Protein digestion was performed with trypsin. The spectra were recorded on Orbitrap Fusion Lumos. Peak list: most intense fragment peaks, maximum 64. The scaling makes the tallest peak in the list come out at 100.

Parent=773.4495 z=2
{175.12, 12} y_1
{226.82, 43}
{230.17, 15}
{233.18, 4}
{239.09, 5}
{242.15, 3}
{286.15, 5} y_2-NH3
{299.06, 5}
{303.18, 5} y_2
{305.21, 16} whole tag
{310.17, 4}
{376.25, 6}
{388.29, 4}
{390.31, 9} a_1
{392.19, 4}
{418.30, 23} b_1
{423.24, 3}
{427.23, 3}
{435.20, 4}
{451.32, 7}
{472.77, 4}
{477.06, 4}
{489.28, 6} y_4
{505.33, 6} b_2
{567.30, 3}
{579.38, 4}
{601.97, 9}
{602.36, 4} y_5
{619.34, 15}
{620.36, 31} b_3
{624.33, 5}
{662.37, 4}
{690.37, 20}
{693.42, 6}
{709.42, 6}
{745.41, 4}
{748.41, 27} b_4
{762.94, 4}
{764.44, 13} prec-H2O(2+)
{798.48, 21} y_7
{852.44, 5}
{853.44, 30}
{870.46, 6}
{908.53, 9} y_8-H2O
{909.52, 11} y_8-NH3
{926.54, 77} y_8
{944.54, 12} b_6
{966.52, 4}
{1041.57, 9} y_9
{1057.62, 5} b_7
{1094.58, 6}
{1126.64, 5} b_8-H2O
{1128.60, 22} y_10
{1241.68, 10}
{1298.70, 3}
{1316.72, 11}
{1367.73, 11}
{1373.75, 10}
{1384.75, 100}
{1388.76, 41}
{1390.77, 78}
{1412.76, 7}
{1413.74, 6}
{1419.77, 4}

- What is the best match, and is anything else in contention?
  (+304.21)-LSDQPVLSVQR
Confidence in the match: firm, 99%

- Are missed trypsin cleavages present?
  There are none.